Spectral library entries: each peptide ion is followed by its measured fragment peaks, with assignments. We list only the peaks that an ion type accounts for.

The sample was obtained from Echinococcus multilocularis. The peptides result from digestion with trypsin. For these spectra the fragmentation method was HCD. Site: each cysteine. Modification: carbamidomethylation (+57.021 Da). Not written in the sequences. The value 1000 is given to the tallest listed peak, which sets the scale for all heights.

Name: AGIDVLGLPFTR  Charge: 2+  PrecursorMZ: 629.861
101.0714: 123 a2
120.0810: 547 Imm-F
129.0660: 70 b2
143.1179: 142 internal GI-CO
171.1127: 108 internal GI
175.1190: 330 y1
185.1651: 107 internal VL-CO
187.1076: 105 internal DV-CO
201.1237: 67 internal ID-CO
213.1595: 87 internal VL
215.1026: 80 internal DV
229.1187: 125 internal ID
242.1500: 175 b3
286.1399: 186 internal GID
357.1757: 336 b4
385.2079: 80 internal GIDV
428.2498: 163 a5
456.2447: 143 b5
503.2619: 180 y4-NH3
520.2878: 475 y4
633.3741: 143 y5
690.3932: 1000 y6
803.4769: 765 y7
902.5461: 197 y8
1017.5729: 266 y9
Est. probability: 99%

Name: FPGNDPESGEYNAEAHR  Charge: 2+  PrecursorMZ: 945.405
175.1192: 395 y1
217.1339: 190 a2
269.1251: 163 internal PGN
383.2135: 153 y3
384.1515: 709 internal PGND
416.1916: 67 b4
512.2553: 60 y4
531.2213: 358 b5
583.2950: 72 y5
680.2998: 167 y12++
697.3434: 87 y6
860.4045: 207 y7
871.8670: 151 y16++
1046.4647: 222 y9
1133.4983: 315 y10
1262.5350: 69 y11
1341.5759: 69 y12-H2O
1342.5575: 114 y12-NH3
1359.5897: 1000 y12
1645.6610: 102 y15
Est. probability: 99%